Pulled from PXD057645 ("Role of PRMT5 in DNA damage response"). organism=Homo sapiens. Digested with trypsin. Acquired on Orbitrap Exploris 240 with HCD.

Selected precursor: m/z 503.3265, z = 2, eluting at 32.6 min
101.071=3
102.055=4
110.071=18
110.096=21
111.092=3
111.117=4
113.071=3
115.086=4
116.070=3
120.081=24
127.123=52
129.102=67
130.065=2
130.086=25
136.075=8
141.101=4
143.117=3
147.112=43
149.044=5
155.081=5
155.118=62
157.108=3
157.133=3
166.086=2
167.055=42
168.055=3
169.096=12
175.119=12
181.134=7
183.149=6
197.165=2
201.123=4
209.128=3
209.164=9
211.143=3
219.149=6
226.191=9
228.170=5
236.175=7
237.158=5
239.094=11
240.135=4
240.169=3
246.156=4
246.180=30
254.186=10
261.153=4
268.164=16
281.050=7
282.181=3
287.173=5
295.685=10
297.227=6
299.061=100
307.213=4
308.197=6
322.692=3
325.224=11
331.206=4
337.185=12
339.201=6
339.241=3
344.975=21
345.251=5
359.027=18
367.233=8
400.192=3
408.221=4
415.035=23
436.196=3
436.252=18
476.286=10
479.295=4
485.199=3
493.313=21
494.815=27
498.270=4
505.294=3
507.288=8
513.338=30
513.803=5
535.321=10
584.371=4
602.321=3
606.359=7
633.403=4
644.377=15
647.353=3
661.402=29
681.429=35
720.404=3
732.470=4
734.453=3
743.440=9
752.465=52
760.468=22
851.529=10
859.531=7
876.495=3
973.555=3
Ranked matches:
1. (+26.02)-KVAPAPAVVK (prob. 90%)
Monoisotopic mass: 1004.6383 Da
Precursor mass error: +0.2 ppm
Matched intensity: 61%
Backbone bonds with an ion: 9 of 9
Taxon: Homo sapiens
Annotated peaks:
* 147.11 = y1
* 246.18 = y2
* 345.25 = y3
* 513.34 = y5
* 584.37 = y6
* 681.43 = y7
* 752.47 = y8
* 851.53 = y9
* 155.12 = b1
* 254.19 = b2
* 325.22 = b3
* 493.31 = b5
* 295.69 = b6++
* 661.40 = b7
* 331.21 = b7++
* 760.47 = b8
* 859.53 = b9
* 129.10 = y1-H2O
* 130.09 = y1-NH3
* 228.17 = y2-H2O
* 236.18 = b2-H2O
* 237.16 = b2-NH3
* 307.21 = b3-H2O
* 308.20 = b3-NH3
* 476.29 = b5-NH3
* 287.17 = b6-NH3++
* 644.38 = b7-NH3
* 322.69 = b7-NH3++
* 743.44 = b8-NH3
* 127.12 = a1
* 226.19 = a2
* 297.23 = a3
* 633.40 = a7
* 732.47 = a8
* 494.82 = p-NH3++
* 141.10 = AP-CO internal
* 169.10 = AP internal
* 240.14 = APA internal
* 268.16 = VAP internal
* 337.19 = APAP internal
* 339.20 = VAPA internal
* 367.23 = PAVV internal
* 436.25 = PAPAV internal
* 535.32 = PAPAVV internal